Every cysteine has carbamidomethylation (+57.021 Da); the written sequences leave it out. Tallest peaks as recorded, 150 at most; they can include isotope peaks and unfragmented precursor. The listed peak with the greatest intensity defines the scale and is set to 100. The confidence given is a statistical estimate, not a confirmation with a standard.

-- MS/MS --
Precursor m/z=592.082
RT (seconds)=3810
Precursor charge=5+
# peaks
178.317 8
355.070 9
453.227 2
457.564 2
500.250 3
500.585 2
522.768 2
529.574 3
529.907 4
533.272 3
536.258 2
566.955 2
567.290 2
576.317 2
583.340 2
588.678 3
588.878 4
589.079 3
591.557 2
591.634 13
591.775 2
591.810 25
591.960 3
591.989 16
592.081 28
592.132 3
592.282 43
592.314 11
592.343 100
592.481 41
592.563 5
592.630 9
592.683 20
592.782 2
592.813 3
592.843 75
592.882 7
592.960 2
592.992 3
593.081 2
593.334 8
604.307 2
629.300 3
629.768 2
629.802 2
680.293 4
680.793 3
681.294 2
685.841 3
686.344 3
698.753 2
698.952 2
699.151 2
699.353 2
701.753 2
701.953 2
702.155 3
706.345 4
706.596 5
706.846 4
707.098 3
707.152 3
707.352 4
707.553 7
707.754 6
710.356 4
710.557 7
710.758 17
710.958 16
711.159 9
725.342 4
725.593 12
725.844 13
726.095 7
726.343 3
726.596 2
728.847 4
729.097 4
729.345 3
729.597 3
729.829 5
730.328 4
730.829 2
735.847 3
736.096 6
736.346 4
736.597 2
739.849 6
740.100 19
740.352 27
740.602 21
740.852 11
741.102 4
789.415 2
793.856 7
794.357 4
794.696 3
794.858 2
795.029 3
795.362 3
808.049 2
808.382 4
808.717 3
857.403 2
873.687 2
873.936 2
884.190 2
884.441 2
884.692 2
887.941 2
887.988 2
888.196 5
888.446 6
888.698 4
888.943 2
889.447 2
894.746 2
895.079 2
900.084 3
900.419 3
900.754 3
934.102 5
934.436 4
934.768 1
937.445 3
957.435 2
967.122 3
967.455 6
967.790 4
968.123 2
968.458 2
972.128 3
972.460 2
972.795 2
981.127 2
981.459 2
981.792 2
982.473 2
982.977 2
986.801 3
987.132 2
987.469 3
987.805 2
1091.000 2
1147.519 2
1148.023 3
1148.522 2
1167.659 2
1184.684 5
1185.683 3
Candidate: MKADIHPAYETIQVTCSCGNKFETR - 0.99
Modified residues: only the fixed ones
Molecular formula: C125H198N36O41S3
Calculated monoisotopic mass: 2955.3677 Da
Matched intensity: 33%
Bond coverage: 10 of 24
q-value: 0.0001
Peaks accounted for:
mz,ion
629.768,y_10++
680.293,y_11++
793.856,y_13++
529.574,y_13+++
536.258,z_4
957.435,z_16++
629.300,b_11++
685.841,b_12++
457.564,b_12+++
500.250,b_13+++
533.272,b_14+++
566.955,b_15+++
576.317,c_5
522.768,c_9++
1147.519,c_20++
808.049,c_21+++
900.084,c_23+++
588.678,p-NH3^5
592.081,p^5
739.849,p++++
500.585,b_13+++ isotope
529.907,y_13+++ isotope
567.290,b_15+++ isotope
588.878,p-NH3^5 isotope
589.079,p-NH3^5 2nd isotope
592.282,p^5 isotope
592.481,p^5 2nd isotope
592.683,p^5 3rd isotope
629.802,b_11++ isotope
680.793,y_11++ isotope
681.294,y_11++ 2nd isotope
686.344,b_12++ isotope
740.100,p++++ isotope
740.352,p++++ 2nd isotope
740.602,p++++ 3rd isotope
794.357,y_13++ isotope
794.858,y_13++ 2nd isotope
795.362,y_13++ 3rd isotope
808.382,c_21+++ isotope
808.717,c_21+++ 2nd isotope
900.419,c_23+++ isotope
900.754,c_23+++ 2nd isotope
1148.023,c_20++ isotope
1148.522,c_20++ 2nd isotope

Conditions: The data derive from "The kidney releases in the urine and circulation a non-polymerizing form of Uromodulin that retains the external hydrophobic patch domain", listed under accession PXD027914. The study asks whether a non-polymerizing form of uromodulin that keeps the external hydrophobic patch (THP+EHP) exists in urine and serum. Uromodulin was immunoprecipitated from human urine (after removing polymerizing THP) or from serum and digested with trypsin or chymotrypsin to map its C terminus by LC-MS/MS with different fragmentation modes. The sample: organism: Homo sapiens; method: Orbitrap Fusion Lumos, trypsin digest, EThcD. Digestion was done with trypsin. Fragmentation type: EThcD.